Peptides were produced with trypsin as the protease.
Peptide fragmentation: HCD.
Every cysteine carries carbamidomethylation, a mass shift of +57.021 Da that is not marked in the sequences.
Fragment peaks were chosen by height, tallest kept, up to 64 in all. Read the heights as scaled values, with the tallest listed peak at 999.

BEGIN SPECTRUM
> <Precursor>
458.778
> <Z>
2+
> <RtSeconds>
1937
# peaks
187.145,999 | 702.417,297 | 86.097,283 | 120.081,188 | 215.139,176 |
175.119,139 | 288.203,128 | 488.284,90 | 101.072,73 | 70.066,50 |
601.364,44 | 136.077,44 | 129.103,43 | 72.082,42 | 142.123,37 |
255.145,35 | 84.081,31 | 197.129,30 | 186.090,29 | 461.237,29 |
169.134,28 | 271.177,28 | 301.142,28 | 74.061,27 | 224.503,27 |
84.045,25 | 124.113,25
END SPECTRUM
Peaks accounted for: {"187.145": "a2", "702.417": "y6", "86.097": "immonium L/I", "215.139": "b2", "175.119": "y1", "288.203": "y2", "488.284": "y4", "601.364": "y5", "197.129": "b2-H2O", "271.177": "y2-NH3", "74.061": "a1", "84.045": "immonium E-H2O"}
Proposed peptide: TITLAELR
Posterior probability: 50%
Not ruled out: TITIAELR 50%